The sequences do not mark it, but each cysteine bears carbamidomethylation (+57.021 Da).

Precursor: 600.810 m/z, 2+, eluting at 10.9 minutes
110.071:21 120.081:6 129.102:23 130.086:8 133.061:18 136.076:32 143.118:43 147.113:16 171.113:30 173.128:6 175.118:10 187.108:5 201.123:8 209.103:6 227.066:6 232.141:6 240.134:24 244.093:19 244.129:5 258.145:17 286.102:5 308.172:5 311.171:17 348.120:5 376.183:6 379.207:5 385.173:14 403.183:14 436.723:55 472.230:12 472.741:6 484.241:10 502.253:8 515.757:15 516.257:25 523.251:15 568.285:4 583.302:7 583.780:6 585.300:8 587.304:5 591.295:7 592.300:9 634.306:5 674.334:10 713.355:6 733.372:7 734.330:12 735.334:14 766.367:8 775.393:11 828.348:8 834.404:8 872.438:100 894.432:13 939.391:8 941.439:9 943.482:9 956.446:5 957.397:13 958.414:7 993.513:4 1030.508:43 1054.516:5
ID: AVSAPTSAHFGR
Confidence in the match: 99%
Mods: none
Elemental formula: C52H81N17O16
Calculated monoisotopic mass: 1199.6047 Da
Bond coverage: 9 of 11
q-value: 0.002
Peptide ends: one end was not made by the enzyme
Residues whose order the peaks leave open: A1-V2, A8-H9
Explained peaks: imm(H) (110.07) | imm(F) (120.08) | a2 (143.12) | b2 (171.11) | y1 (175.12) | int. VS (187.11) | int. AH (209.10) | y2 (232.14) | b3-H2O (240.13) | b3 (258.15) | b4-H2O (311.17) | y3 (379.21) | y8(2+) (436.72) | y10(2+) (515.76) | y5 (587.30) | prec-NH3(2+) (592.30) | y6 (674.33) | y7 (775.39) | y8 (872.44) | y9 (943.48) | y10 (1030.51)

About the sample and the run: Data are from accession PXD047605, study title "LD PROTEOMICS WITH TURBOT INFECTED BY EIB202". organism=Scophthalmus maximus. Sample conditions: material: liver lipid droplets; time: 48 hours post-injection; treatment: PBS injection (control). The protease used was trypsin. The instrument in this experiment was Q Exactive HF; ions were fragmented by HCD.